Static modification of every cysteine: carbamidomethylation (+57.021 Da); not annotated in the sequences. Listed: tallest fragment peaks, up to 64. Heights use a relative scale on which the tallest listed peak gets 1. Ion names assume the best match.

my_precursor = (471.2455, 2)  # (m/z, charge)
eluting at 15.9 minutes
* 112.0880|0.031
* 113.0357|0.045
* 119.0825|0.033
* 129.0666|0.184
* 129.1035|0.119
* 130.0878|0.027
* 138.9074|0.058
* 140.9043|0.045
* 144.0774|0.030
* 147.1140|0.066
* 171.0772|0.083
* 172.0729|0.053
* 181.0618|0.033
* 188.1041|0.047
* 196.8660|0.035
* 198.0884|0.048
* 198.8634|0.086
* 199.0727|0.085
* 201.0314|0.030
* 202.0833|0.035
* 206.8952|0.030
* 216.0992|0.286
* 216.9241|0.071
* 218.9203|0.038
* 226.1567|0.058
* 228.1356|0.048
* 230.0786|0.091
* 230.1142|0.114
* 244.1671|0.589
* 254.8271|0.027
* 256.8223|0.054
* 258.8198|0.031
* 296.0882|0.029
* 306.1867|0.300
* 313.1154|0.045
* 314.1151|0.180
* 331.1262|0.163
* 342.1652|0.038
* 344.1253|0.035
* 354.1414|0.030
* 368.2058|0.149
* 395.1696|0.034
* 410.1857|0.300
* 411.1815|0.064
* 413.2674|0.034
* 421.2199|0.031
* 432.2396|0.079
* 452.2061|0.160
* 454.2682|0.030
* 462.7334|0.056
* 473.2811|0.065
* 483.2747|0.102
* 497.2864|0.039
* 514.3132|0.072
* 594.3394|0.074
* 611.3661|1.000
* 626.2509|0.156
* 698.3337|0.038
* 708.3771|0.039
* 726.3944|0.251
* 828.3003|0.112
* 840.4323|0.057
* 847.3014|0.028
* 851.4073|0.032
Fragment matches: y1 at 147.1140 | y2 at 244.1671 | y4 at 514.3132 | y5 at 611.3661 | y5^2 at 306.1867 | y6 at 726.3944 | y7 at 840.4323 | b2 at 216.0992 | b3 at 331.1262 | y1-18 at 129.1035 | y1-17 at 130.0878 | y2-18 at 226.1567 | y4-17 at 497.2864 | y5-17 at 594.3394 | y6-18 at 708.3771 | b2-18 at 198.0884 | b2-17 at 199.0727 | b3-18 at 313.1154 | a2 at 188.1041 | prec-17^2 at 462.7334 | ND-28 internal at 202.0833 | ND internal at 230.0786 | PNR internal at 368.2058 | immonium R-17 at 112.0880
Assignment: TNDPNRPK
Certainty: 0.99
Calculated monoisotopic mass: 940.4726 Da
Precursor error: +4.0 ppm
Cleavages seen: 6 of 7
Protein match: Mitochondrial thiamine pyrophosphate carrier 1 (YHM2, Q59NH3)

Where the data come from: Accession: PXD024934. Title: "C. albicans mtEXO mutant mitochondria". Derived from Candida albicans. The sample: material: isolated mitochondria; extract: FASP trypsin digest. Proteins were proteolysed with trypsin. Instrument used: LTQ Orbitrap Elite. Fragmentation used: HCD.